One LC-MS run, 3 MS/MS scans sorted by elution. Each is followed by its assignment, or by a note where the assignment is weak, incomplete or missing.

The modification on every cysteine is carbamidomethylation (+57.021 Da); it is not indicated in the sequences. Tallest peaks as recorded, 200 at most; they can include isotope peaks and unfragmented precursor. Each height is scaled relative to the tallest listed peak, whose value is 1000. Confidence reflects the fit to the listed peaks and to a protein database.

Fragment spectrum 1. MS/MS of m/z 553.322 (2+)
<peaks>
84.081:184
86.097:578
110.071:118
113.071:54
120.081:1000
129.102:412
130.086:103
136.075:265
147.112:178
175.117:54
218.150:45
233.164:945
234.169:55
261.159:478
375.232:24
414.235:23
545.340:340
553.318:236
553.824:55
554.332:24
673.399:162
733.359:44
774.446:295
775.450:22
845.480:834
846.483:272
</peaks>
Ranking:
- FLATQGITVR (confidence 99%)
Matched peaks: 120.08 (imm(F)); 233.16 (a2); 845.48 (y8); 86.10 (imm(L/I)); 261.16 (b2); 545.34 (y5); 774.45 (y7); 846.48 (y8 isotope); 553.32 (p++); 673.40 (y6); 234.17 (a2 isotope); 553.82 (p++ isotope); 175.12 (y1); 375.23 (y3); 414.24 (y8-H2O++); 775.45 (y7 isotope)

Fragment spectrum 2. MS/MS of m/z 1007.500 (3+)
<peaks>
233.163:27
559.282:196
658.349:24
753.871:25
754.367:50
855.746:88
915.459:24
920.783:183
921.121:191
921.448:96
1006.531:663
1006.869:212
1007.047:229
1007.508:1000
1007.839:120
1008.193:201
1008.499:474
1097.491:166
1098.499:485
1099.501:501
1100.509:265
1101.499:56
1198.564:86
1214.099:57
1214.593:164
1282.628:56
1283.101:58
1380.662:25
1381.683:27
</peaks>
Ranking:
- LFPVHYLAYAMWEGKDEALQVPSAER (confidence 60%)
Matched peaks: 559.28 (y5); 921.12 (y24+++ isotope); 920.78 (y24+++); 1214.59 (y11); 921.45 (y24+++ 2nd isotope); 1214.10 (y21++); 1282.63 (y22++); 1381.68 (y13-H2O); 233.16 (a2); 1380.66 (y24++); 658.35 (y6)

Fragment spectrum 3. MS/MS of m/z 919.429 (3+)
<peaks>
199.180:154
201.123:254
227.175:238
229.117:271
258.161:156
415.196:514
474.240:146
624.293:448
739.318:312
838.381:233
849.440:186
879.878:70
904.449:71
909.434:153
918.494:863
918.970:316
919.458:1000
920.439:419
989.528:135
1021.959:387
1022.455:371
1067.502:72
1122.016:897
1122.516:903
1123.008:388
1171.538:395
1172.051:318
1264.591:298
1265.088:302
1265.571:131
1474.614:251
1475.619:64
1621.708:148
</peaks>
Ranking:
- VEWVSLGGGIHFTGEDYAVDAFCAR (confidence 90%)
Matched peaks: 1122.52 (y21++ isotope); 1122.02 (y21++); 415.20 (b3); 624.29 (y5); 1171.54 (y22++); 1021.96 (y19++); 1022.46 (y19++ isotope); 739.32 (y6); 1265.09 (y23++ isotope); 1264.59 (y23++); 229.12 (b2); 201.12 (a2); 1474.61 (y13); 838.38 (y7); 909.43 (y8); 1621.71 (y14); 879.88 (y15++); 1475.62 (y13 isotope)

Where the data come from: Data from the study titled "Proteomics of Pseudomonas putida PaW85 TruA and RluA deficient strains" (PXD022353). The material is from Pseudomonas putida KT2440. Digestion: trypsin. Data were collected on LTQ Orbitrap XL.